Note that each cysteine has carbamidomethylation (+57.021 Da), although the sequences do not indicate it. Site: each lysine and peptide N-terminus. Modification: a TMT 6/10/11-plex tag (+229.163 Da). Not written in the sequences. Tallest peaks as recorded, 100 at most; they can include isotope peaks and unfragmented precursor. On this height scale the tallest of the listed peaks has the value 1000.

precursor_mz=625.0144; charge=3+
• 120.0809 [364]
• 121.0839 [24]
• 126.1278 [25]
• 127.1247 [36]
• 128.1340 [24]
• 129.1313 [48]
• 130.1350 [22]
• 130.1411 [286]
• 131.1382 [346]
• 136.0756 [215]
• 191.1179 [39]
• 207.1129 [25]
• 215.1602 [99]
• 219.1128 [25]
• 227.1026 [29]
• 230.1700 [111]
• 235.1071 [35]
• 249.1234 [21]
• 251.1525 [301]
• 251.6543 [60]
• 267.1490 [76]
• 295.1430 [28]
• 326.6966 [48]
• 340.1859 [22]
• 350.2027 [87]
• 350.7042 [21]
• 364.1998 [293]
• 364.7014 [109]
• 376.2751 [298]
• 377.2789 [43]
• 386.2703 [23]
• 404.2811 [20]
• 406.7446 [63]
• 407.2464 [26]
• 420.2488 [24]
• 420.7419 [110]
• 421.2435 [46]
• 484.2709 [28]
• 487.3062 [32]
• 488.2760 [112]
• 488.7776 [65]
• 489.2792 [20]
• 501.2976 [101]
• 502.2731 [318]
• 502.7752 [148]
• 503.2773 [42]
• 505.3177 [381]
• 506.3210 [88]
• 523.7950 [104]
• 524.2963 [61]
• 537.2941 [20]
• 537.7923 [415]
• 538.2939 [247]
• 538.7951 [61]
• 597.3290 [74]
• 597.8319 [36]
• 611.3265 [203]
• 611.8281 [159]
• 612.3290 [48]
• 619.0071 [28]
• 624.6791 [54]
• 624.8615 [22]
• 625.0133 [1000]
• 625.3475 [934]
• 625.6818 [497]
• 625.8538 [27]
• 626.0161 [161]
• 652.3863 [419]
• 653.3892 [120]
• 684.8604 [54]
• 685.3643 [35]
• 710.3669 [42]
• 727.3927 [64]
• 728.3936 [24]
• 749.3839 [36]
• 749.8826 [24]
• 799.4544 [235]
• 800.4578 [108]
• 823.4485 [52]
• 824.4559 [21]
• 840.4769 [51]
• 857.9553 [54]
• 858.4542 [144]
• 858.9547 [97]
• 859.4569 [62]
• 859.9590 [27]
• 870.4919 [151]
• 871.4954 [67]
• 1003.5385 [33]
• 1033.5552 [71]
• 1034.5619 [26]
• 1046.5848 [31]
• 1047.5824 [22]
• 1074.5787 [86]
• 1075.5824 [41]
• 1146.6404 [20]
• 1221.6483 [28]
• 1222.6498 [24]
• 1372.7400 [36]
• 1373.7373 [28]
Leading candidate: RDPEIYAFFEK
Certainty: 99%
Modifications: only the fixed ones
Elemental formula: C83[13C]8H135N17[15N]2O23
Monoisotopic mass: 1872.0187 Da
Explained intensity: 88%
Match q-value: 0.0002
Residues the ladder does not order: P3-E4
Fragment ions: 376.2751 y1, 505.3177 y2, 652.3863 y3, 326.6966 y3 2+, 799.4544 y4, 870.4919 y5, 1033.5552 y6, 1146.6404 y7, 1372.7400 y9, 386.2703 b1, 501.2976 b2, 251.1525 b2 2+, 727.3927 b4, 364.1998 b4 2+, 840.4769 b5, 420.7419 b5 2+, 1003.5385 b6, 502.2731 b6 2+, 1074.5787 b7, 537.7923 b7 2+, 1221.6483 b8, 611.3265 b8 2+, 684.8604 b9 2+, 749.3839 b10 2+, 487.3062 y2-H2O, 484.2709 b2-NH3, 710.3669 b4-NH3, 823.4485 b5-NH3, 1046.5848 a7, 619.0071 p-H2O 3+, 625.0133 p 3+, 191.1179 internal-AF-CO, 207.1129 internal-YA-CO, 219.1128 internal-AF, 227.1026 internal-PE, 235.1071 internal-YA, 267.1490 internal-FF-CO, 295.1430 internal-FF, 340.1859 internal-PEI, 120.0809 F immonium, 136.0756 Y immonium, 230.1700 whole tag, 126.1278 reporter ion, 127.1247 reporter ion, 128.1340 reporter ion, 129.1313 reporter ion, 130.1350 reporter ion, 130.1411 reporter ion, 131.1382 reporter ion, 121.0839 F immonium iso1, 251.6543 b2 2+ iso1, 364.7014 b4 2+ iso1, 377.2789 y1 iso1, 421.2435 b5 2+ iso1, 502.7752 b6 2+ iso1, 503.2773 b6 2+ iso2, 506.3210 y2 iso1, 538.2939 b7 2+ iso1, 538.7951 b7 2+ iso2, 611.8281 b8 2+ iso1, 612.3290 b8 2+ iso2, 625.3475 p 3+ iso1, 625.6818 p 3+ iso2, 626.0161 p 3+ iso3, 653.3892 y3 iso1, 685.3643 b9 2+ iso1, 728.3936 b4 iso1, 749.8826 b10 2+ iso1, 800.4578 y4 iso1, 824.4559 b5-NH3 iso1, 871.4954 y5 iso1, 1034.5619 y6 iso1, 1047.5824 a7 iso1, 1075.5824 b7 iso1, 1222.6498 b8 iso1, 1373.7373 y9 iso1

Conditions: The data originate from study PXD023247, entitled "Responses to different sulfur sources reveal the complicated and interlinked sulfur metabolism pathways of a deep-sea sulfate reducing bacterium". The origin of the sample is Oceanidesulfovibrio marinus. Sample details: run type: fraction series; strain: CS1; material: cells. The peptides result from digestion with trypsin. Which instrument and fragmentation? Q Exactive Plus and HCD.